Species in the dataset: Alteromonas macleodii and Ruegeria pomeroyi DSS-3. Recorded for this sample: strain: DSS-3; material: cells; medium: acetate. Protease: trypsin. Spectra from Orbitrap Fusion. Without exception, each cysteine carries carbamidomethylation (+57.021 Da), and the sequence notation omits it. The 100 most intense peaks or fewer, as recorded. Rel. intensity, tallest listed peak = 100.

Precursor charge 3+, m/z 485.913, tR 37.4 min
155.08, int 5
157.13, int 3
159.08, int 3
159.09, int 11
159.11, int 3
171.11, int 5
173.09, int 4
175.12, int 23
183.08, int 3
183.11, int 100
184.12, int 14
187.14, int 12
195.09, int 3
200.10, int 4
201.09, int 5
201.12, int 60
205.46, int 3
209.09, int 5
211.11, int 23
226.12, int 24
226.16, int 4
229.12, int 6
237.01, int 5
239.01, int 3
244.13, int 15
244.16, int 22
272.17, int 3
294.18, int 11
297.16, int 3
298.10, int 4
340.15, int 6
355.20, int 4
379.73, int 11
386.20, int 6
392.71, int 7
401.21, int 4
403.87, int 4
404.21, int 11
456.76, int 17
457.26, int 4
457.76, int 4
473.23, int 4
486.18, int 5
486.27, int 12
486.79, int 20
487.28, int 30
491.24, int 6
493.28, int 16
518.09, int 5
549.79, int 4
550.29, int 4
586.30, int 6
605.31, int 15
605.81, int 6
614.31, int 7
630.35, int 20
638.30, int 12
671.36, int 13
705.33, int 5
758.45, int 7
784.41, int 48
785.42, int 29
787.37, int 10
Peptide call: EVEADKPGHGAAFK
How sure: 0.99
Mods: none; Monoisotopic mass: 1454.7154 Da; Share of listed intensity explained: 55%; Protein: MOSC domain protein (SPO3104, Q5LNU9); Residues: 142-155; Measured neutral mass: 1454.717 Da
Identified fragments: 155.08 is internal PG, 173.09 is internal EA-CO, 183.08 is internal EA-H2O, 183.11 is y3++, 195.09 is internal GH, 200.10 is internal GAA, 201.09 is internal EA, 201.12 is a2, 211.11 is b2-H2O, 226.16 is internal KP, 229.12 is b2, 244.13 is internal DK, 294.18 is y2, 340.15 is b3-H2O, 392.71 is y8++, 456.76 is y9++, 473.23 is b9-H2O++, 491.24 is internal PGHGAA, 493.28 is y5, 549.79 is y11++, 550.29 is y11++ isotope, 605.31 is y12-H2O++, 605.81 is y12-H2O++ isotope, 614.31 is y12++, 784.41 is y8, 785.42 is y8 isotope